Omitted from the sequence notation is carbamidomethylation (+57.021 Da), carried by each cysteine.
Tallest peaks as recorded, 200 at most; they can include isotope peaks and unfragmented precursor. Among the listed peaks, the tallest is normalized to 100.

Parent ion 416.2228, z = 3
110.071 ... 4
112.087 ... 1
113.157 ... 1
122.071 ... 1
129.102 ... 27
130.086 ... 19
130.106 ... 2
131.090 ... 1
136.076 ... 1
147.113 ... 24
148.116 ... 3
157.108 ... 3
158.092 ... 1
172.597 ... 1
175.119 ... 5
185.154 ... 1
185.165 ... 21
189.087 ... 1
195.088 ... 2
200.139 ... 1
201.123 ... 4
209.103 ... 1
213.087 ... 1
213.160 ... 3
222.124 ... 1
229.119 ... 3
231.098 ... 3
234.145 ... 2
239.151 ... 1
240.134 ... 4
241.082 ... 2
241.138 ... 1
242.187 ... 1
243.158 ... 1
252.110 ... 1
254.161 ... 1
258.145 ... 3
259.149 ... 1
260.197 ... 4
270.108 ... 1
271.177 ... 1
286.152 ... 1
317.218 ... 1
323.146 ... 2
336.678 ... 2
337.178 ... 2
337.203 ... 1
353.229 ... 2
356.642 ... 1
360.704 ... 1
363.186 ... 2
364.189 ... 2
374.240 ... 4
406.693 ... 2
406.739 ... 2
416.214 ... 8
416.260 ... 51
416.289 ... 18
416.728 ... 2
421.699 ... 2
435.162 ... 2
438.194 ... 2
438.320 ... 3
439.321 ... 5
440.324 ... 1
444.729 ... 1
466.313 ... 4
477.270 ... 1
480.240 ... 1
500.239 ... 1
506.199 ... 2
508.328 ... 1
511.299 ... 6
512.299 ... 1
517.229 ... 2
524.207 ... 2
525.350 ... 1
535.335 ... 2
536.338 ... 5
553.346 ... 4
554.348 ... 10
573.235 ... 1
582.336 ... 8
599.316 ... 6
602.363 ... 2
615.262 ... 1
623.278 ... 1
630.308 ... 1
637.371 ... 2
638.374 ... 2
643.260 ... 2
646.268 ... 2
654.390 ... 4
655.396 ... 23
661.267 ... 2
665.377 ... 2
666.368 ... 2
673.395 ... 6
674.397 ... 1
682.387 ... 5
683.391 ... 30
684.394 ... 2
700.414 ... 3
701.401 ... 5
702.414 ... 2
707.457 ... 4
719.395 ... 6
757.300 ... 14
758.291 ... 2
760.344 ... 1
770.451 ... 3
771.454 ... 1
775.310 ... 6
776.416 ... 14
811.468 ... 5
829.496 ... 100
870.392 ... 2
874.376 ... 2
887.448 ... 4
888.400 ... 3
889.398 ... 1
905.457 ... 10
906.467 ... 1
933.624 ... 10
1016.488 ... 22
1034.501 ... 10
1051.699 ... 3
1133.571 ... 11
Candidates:
1. LVEEGHAHNIK [confident, 99%]
PTMs: none; Molecular formula: C54H87N17O17; Calculated monoisotopic mass: 1245.6466 Da; Explained intensity: 31%; Bonds covered: 10 of 10; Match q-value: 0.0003; Precursor neutral mass: 1245.647 Da
Identified fragments: 110.07 Imm-H; 129.10 y1-H2O; 130.09 y1-NH3; 130.11 y1-H2O isotope; 131.09 y1-NH3 isotope; 147.11 y1; 148.12 y1 isotope; 185.17 a2; 213.16 b2; 242.19 y2-H2O; 260.20 y2; 323.15 int. AHN; 374.24 y3; 511.30 y4; 512.30 y4 isotope; 582.34 y5; 719.40 y6; 776.42 y7; 887.45 y8-H2O; 905.46 y8; 906.47 y8 isotope; 1016.49 y9-H2O; 1034.50 y9; 1133.57 y10
Probable co-eluting peptide: RPVISEK [z=2] - 254.16 b2; 353.23 b3; 363.19 y3; 466.31 b4; 553.35 b5; 682.39 b6

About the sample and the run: enzyme=trypsin. MS/MS acquired on Orbitrap Exploris 480.